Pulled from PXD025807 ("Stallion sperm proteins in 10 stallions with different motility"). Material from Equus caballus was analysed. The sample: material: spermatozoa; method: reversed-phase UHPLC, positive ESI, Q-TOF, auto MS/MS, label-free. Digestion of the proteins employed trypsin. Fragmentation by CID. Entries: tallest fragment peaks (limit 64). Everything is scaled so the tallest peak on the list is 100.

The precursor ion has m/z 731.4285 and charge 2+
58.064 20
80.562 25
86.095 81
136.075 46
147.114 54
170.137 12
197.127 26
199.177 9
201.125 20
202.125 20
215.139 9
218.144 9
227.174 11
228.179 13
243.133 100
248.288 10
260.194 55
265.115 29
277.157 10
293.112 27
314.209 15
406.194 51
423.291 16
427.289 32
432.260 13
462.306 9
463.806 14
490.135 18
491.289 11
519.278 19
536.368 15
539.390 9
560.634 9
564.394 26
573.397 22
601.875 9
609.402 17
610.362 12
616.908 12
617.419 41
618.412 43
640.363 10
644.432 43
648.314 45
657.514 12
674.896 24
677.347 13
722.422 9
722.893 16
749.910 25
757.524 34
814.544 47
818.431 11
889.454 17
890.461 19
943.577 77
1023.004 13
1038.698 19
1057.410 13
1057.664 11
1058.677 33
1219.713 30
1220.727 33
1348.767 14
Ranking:
#1 LEYLEGIASLILK, probability 99%
Modified residues: none; Precursor mass error: -4.5 ppm; Backbone bonds with an ion: 10 of 12; From protein: Dynein axonemal heavy chain 17 (DNAH17, A0A9L0S2Z6); Protein positions: 9-21; Protein's organism: Equus caballus
Peak labels: 86.095 (L/I immonium) | 136.075 (Y immonium) | 147.114 (y1) | 215.139 (a2) | 227.174 (internal LI) | 243.133 (b2) | 260.194 (y2) | 265.115 (internal EY-CO) | 293.112 (internal EY) | 314.209 (y6-NH3^2) | 406.194 (b3) | 427.289 (internal SLIL) | 519.278 (b4) | 573.397 (y5) | 610.362 (y11^2) | 644.432 (y6) | 648.314 (b5) | 674.896 (y12^2) | 722.422 (precursor-H2O^2) | 757.524 (y7) | 814.544 (y8) | 818.431 (b7) | 889.454 (b8) | 890.461 (b8+i) | 943.577 (y9) | 1219.713 (y11) | 1348.767 (y12)